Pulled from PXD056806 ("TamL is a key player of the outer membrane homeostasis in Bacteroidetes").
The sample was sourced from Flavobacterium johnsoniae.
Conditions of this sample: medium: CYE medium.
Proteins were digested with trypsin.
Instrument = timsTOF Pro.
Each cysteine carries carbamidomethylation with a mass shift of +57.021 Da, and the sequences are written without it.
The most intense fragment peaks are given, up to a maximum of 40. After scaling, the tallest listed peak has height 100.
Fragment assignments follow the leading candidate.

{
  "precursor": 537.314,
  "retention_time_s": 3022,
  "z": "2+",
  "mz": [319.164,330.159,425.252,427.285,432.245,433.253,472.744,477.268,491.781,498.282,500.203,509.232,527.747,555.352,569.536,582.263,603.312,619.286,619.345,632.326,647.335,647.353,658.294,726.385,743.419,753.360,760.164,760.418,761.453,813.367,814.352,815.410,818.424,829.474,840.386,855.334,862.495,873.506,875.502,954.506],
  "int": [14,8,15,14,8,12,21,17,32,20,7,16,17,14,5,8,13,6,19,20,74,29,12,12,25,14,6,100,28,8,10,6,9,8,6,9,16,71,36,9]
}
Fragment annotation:
* 319.164 = y_3
* 427.285 = b_4
* 432.245 = y_4
* 647.335 = y_6
* 760.418 = y_7
* 873.506 = y_8
Sequences that fit:
1. TVLINTIDGK [50%]
2. TVLINTLDGK [50%]
These differ only by I and L, which have the same mass.